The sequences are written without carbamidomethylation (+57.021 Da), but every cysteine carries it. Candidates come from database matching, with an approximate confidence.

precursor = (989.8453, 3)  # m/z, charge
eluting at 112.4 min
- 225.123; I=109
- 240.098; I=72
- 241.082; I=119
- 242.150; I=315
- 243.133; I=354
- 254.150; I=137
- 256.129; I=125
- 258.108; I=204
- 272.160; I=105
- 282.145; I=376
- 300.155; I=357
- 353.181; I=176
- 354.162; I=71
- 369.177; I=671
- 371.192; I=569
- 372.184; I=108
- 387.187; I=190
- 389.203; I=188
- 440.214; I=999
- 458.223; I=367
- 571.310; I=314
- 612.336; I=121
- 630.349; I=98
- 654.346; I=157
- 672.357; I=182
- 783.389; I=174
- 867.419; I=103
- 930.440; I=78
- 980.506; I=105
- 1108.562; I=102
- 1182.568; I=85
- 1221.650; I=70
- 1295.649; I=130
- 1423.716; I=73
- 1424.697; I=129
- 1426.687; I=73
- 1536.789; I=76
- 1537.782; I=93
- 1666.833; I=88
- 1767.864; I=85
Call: (ac)-ASVSALTEELDSITSELHAVEIQIQEL 90%
Elemental formula: C128H211N31O49 | Protein: ATP-dependent DNA helicase Q1 (RECQL, P46063) | Location: 2-28 | Species: Homo sapiens | Observed mass: 2966.514 Da | Order not fixed by the main ion series: A1-V3, L10-I22, Q23-I24, Q25-L27
Peak identities: 240.098 internal QE-H2O; 242.150 internal IQ; 243.133 y_2-H2O; 258.108 internal QE; 272.160 a_3; 282.145 b_3-H2O; 300.155 b_3; 369.177 b_4-H2O; 371.192 y_3-H2O; 387.187 b_4; 389.203 y_3; 440.214 b_5-H2O; 458.223 b_5; 571.310 b_6; 612.336 y_5-H2O; 630.349 y_5; 654.346 b_7-H2O; 672.357 b_7; 783.389 b_8-H2O; 930.440 b_9

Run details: The biological material was derived from Homo sapiens. The technique used to fragment the peptides was HCD.